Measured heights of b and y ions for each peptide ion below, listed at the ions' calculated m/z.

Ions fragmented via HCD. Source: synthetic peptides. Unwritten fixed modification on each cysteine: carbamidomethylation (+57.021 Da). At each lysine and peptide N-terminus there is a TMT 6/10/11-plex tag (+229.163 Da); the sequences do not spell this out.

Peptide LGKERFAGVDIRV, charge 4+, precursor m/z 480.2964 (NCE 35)
x = 118.086; y = 1; label = y1
x = 343.254; y = 2; label = b1
x = 348.231; y = 4; label = b5(3+)
x = 379.270; y = 3; label = b3(2+)
x = 387.271; y = 37; label = y3
x = 439.940; y = 2; label = b8(3+)
x = 443.792; y = 5; label = b4(2+)
x = 472.962; y = 2; label = b9(3+)
x = 502.298; y = 3; label = y4
x = 511.305; y = 100; label = b10(3+)
x = 525.977; y = 1; label = y12(3+)
x = 548.999; y = 3; label = b11(3+)
x = 601.367; y = 1; label = y5
x = 658.388; y = 4; label = y6
x = 659.406; y = 2; label = b8(2+)
x = 729.425; y = 2; label = y7
x = 766.453; y = 2; label = b10(2+)
x = 876.494; y = 1; label = y8

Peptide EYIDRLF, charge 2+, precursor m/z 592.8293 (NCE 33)
x = 166.086; y = 17; label = y1
x = 359.213; y = 33; label = b1
x = 435.271; y = 83; label = y3
x = 453.748; y = 100; label = b5(2+)
x = 510.290; y = 33; label = b6(2+)
x = 522.276; y = 17; label = b2
x = 635.360; y = 17; label = b3
x = 750.387; y = 67; label = b4
x = 826.446; y = 17; label = y6

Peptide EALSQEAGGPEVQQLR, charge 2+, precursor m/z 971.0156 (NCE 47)
x = 175.119; y = 36; label = y1
x = 288.203; y = 7; label = y2
x = 359.213; y = 100; label = b1
x = 416.262; y = 5; label = y3
x = 430.250; y = 69; label = b2
x = 492.267; y = 2; label = y9(2+)
x = 543.334; y = 32; label = b3
x = 544.320; y = 7; label = y4
x = 630.366; y = 16; label = b4
x = 643.389; y = 9; label = y5
x = 758.425; y = 11; label = b5
x = 869.484; y = 3; label = y7
x = 887.467; y = 10; label = b6
x = 926.505; y = 2; label = y8
x = 958.504; y = 4; label = b7
x = 983.527; y = 3; label = y9
x = 1015.526; y = 4; label = b8
x = 1054.564; y = 5; label = y10
x = 1072.547; y = 5; label = b9
x = 1183.607; y = 1; label = y11
x = 1398.697; y = 1; label = y13

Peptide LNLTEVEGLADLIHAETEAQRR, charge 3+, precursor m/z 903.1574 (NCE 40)
x = 175.119; y = 100; label = y1
x = 343.254; y = 47; label = b1
x = 380.707; y = 7; label = y6(2+)
x = 457.297; y = 56; label = b2
x = 530.316; y = 11; label = y4
x = 549.276; y = 32; label = y9(2+)
x = 570.381; y = 38; label = b3
x = 605.818; y = 8; label = y10(2+)
x = 659.358; y = 6; label = y5
x = 662.360; y = 36; label = y11(2+)
x = 671.429; y = 39; label = b4
x = 760.406; y = 12; label = y6
x = 800.472; y = 95; label = b5
x = 840.445; y = 16; label = y15(2+)
x = 874.493; y = 7; label = b14(2+)
x = 899.540; y = 33; label = b6
x = 954.500; y = 7; label = y17(2+)
x = 960.486; y = 16; label = y8
x = 1028.583; y = 46; label = b7
x = 1085.604; y = 62; label = b8
x = 1097.545; y = 22; label = y9
x = 1126.088; y = 8; label = y20(2+)
x = 1198.688; y = 10; label = b9
x = 1323.713; y = 8; label = y11
x = 1384.752; y = 32; label = b11
x = 1497.836; y = 10; label = b12

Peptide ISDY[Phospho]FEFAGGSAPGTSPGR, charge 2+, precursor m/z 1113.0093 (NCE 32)
x = 175.119; y = 14; label = y1
x = 329.193; y = 52; label = y3
x = 343.254; y = 87; label = b1
x = 416.225; y = 21; label = y4
x = 430.286; y = 22; label = b2
x = 545.313; y = 100; label = b3
x = 671.347; y = 100; label = y7
x = 742.384; y = 21; label = y8
x = 788.343; y = 16; label = b4
x = 829.416; y = 9; label = y9
x = 886.438; y = 12; label = y10
x = 935.411; y = 17; label = b5
x = 943.459; y = 47; label = y11
x = 1014.496; y = 29; label = y12
x = 1161.565; y = 38; label = y13
x = 1211.522; y = 25; label = b7
x = 1282.559; y = 22; label = b8
x = 1290.607; y = 13; label = y14
x = 1339.581; y = 7; label = b9
x = 1396.602; y = 6; label = b10
x = 1437.676; y = 17; label = y15
x = 1483.634; y = 6; label = b11
x = 1554.672; y = 18; label = b12
x = 1680.705; y = 22; label = y16
x = 1882.764; y = 16; label = y18

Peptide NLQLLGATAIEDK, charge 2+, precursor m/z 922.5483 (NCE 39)
x = 344.213; y = 64; label = b1
x = 376.276; y = 97; label = y1
x = 457.297; y = 44; label = b2
x = 491.303; y = 23; label = y2
x = 585.356; y = 100; label = b3
x = 620.345; y = 30; label = y3
x = 698.440; y = 62; label = b4
x = 733.429; y = 16; label = y4
x = 804.466; y = 15; label = y5
x = 811.524; y = 31; label = b5
x = 868.545; y = 19; label = b6
x = 905.514; y = 19; label = y6
x = 939.582; y = 14; label = b7
x = 976.551; y = 10; label = y7
x = 1033.573; y = 35; label = y8
x = 1040.630; y = 10; label = b8
x = 1111.667; y = 9; label = b9
x = 1146.657; y = 22; label = y9
x = 1224.751; y = 4; label = b10
x = 1259.741; y = 14; label = y10
x = 1353.794; y = 3; label = b11
x = 1387.799; y = 5; label = y11
x = 1468.821; y = 6; label = b12
x = 1500.883; y = 4; label = y12

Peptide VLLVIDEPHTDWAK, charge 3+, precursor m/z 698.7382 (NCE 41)
x = 329.239; y = 46; label = b1
x = 376.276; y = 44; label = y1
x = 442.323; y = 61; label = b2
x = 447.313; y = 47; label = y2
x = 493.766; y = 8; label = y6(2+)
x = 542.293; y = 4; label = y7(2+)
x = 555.407; y = 100; label = b3
x = 623.374; y = 3; label = b9(2+)
x = 633.392; y = 61; label = y3
x = 654.475; y = 94; label = b4
x = 673.898; y = 1; label = b10(2+)
x = 731.411; y = 5; label = b11(2+)
x = 748.419; y = 33; label = y4
x = 767.559; y = 18; label = b5
x = 849.467; y = 46; label = y5
x = 882.586; y = 62; label = b6
x = 986.526; y = 8; label = y6
x = 1011.629; y = 29; label = b7
x = 1083.578; y = 6; label = y7

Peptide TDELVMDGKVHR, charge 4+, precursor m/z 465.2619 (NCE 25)
x = 175.119; y = 2; label = y1
x = 275.847; y = 1; label = y5(3+)
x = 357.869; y = 11; label = y7(3+)
x = 390.892; y = 9; label = y8(3+)
x = 413.266; y = 14; label = y5(2+)
x = 446.245; y = 4; label = b2
x = 470.780; y = 35; label = y6(2+)
x = 536.300; y = 100; label = y7(2+)
x = 575.287; y = 30; label = b3
x = 585.834; y = 33; label = y8(2+)
x = 642.376; y = 2; label = y9(2+)
x = 688.371; y = 33; label = b4
x = 787.440; y = 7; label = b5

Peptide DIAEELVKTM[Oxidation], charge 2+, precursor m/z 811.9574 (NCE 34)
x = 345.197; y = 100; label = b1
x = 458.281; y = 46; label = b2
x = 529.318; y = 33; label = b3
x = 624.359; y = 12; label = y3
x = 658.361; y = 33; label = b4
x = 678.911; y = 88; label = b8(2+)
x = 723.427; y = 8; label = y4
x = 729.434; y = 46; label = b9(2+)
x = 787.404; y = 58; label = b5
x = 900.488; y = 46; label = b6
x = 999.556; y = 33; label = b7
x = 1165.634; y = 4; label = y8

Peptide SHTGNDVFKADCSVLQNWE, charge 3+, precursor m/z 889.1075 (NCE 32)
x = 148.060; y = 2; label = y1
x = 306.669; y = 2; label = b4(2+)
x = 317.202; y = 7; label = b1
x = 334.140; y = 35; label = y2
x = 363.690; y = 5; label = b5(2+)
x = 421.204; y = 45; label = b6(2+)
x = 448.183; y = 12; label = y3
x = 454.261; y = 14; label = b2
x = 470.738; y = 24; label = b7(2+)
x = 555.309; y = 7; label = b3
x = 576.241; y = 7; label = y4
x = 612.330; y = 3; label = b4
x = 689.325; y = 3; label = y5
x = 722.901; y = 47; label = b9(2+)
x = 726.373; y = 5; label = b5
x = 758.420; y = 26; label = b10(2+)
x = 815.933; y = 63; label = b11(2+)
x = 841.400; y = 21; label = b6
x = 895.948; y = 18; label = b12(2+)
x = 939.464; y = 56; label = b13(2+)
x = 940.469; y = 20; label = b7
x = 988.999; y = 100; label = b14(2+)
x = 1045.541; y = 86; label = b15(2+)
x = 1087.537; y = 5; label = b8
x = 1109.570; y = 46; label = b16(2+)
x = 1166.591; y = 52; label = b17(2+)

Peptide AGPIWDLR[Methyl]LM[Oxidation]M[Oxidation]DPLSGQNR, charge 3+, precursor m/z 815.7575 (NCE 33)
x = 175.119; y = 6; label = y1
x = 289.162; y = 2; label = y2
x = 301.207; y = 12; label = b1
x = 358.229; y = 7; label = b2
x = 386.209; y = 1; label = y7(2+)
x = 474.242; y = 4; label = y4
x = 561.274; y = 3; label = y5
x = 568.366; y = 7; label = b4
x = 576.840; y = 3; label = b8(2+)
x = 706.900; y = 1; label = b10(2+)
x = 771.411; y = 100; label = y7
x = 780.417; y = 9; label = b11(2+)
x = 788.900; y = 67; label = y13(2+)
x = 837.931; y = 33; label = b12(2+)
x = 869.472; y = 94; label = b6
x = 886.438; y = 3; label = y8
x = 982.556; y = 2; label = b7
x = 1044.522; y = 2; label = y17(2+)
x = 1073.033; y = 2; label = y18(2+)
x = 1079.055; y = 1; label = b17(2+)
x = 1136.077; y = 2; label = b18(2+)